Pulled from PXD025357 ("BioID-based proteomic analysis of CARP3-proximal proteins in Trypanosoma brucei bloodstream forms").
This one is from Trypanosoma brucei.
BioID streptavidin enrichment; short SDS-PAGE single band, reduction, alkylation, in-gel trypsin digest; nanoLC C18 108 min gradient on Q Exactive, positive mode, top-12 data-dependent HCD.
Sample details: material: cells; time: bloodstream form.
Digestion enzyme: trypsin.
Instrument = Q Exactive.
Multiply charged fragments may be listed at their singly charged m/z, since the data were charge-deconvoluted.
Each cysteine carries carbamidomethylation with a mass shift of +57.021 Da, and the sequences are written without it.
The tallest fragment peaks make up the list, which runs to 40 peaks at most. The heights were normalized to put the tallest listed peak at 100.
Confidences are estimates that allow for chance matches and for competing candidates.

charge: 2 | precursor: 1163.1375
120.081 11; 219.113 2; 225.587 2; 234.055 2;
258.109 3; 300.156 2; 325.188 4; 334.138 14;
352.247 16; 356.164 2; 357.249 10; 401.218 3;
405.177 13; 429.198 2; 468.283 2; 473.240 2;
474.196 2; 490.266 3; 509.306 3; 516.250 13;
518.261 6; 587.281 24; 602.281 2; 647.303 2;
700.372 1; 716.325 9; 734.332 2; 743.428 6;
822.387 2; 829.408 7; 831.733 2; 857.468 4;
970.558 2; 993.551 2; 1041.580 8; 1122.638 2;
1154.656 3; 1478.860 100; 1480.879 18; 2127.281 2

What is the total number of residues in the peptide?
It has 22 residues.

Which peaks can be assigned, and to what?
1478.860 (y14), 334.138 (b3), 405.177 (b4), 120.081 (Imm-F), 357.249 (y3), 716.325 (b7-H2O), 1041.580 (y10), 829.408 (b8-H2O), 743.428 (y7), 518.261 (b5), 325.188 (PIN internal), 857.468 (y8), 258.109 (ADA internal), 490.266 (a5), 509.306 (PINLA internal), 219.113 (b2), 300.156 (DAL internal), 734.332 (b7), 429.198 (DALE internal), 970.558 (y9), 647.303 (b6), 468.283 (y4-H2O)

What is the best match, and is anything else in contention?
FADALESIPINLALNSGLEPIK
Conf.: confident, 99%

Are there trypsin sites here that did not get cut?
No.

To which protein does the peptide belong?
T-complex protein 1 subunit epsilon (Tb11.01.5860, Q382B2), residues 447 to 468.

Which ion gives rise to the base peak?
m/z 1478.860 is assigned as y14, that is, the last 14 residues (PINLALNSGLEPIK), charge 1+.

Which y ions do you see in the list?
y3, y7, y8, y9, y10 and y14.